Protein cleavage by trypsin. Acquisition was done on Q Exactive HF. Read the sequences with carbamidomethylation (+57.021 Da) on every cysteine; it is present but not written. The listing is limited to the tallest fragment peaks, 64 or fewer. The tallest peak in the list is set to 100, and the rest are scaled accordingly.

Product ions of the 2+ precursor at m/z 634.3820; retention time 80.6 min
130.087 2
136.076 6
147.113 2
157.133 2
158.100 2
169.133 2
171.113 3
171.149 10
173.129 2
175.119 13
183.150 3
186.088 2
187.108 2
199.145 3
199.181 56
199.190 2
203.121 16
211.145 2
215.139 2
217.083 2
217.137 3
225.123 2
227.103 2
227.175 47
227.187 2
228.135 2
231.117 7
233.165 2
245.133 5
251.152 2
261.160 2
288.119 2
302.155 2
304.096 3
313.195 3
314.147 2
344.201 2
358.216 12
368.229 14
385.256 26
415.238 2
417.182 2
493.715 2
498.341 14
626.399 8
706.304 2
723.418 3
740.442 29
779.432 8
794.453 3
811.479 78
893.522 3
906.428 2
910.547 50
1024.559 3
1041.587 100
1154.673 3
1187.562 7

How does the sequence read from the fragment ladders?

The 2+ precursor ion, m/z 634.3820, has neutral mass 1266.749 Da.

Start at 19.018 (water plus a proton) and follow the y series from the C-terminus:
y1 175.119: +156.101 = R
y3 385.256: +210.137 = maybe L/I + P; order not shown
y4 498.341: +113.085 = L/I
y5 626.399: +128.058 = Q
y6 740.442: +114.043 = N
y7 811.479: +71.037 = A
y8 910.547: +99.068 = V
y9 1041.587: +131.040 = M
y10 1154.673: +113.086 = L/I
Step from the last y ion to MH+: 113.08 = L/I

b ladder from the N-terminus, baseline proton = 1.007:
b2 227.175: +226.168 = maybe L/I + L/I
b3 358.216: +131.041 = M

Partial sequence: LLMVANQL(210.137 Da)R. I and L are not distinguished.

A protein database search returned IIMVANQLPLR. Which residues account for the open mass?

PL accounts for the 210.137 gap (calc. 210.137).
The whole peptide comes to 1266.748 Da, against 1266.749 measured.

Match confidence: very high
Explained peaks:
175.12 → y1 +R
385.26 → y3 +PL
498.34 → y4 +L
626.40 → y5 +Q
740.44 → y6 +N
811.48 → y7 +A
910.55 → y8 +V
1041.59 → y9 +M
1154.67 → y10 +I
227.18 → b2 +II
358.22 → b3 +M
368.23 → y3-NH3
723.42 → y6-NH3
794.45 → y7-NH3
893.52 → y8-NH3
1024.56 → y9-NH3
199.18 → a2
171.11 → internal-VA
183.15 → internal-LP-CO
186.09 → internal-AN
203.12 → internal-MV-CO
211.15 → internal-LP
217.14 → internal-IM-CO
231.12 → internal-MV
245.13 → internal-IM
302.16 → internal-MVA
314.15 → internal-ANQ
344.20 → internal-IMV
415.24 → internal-IMVA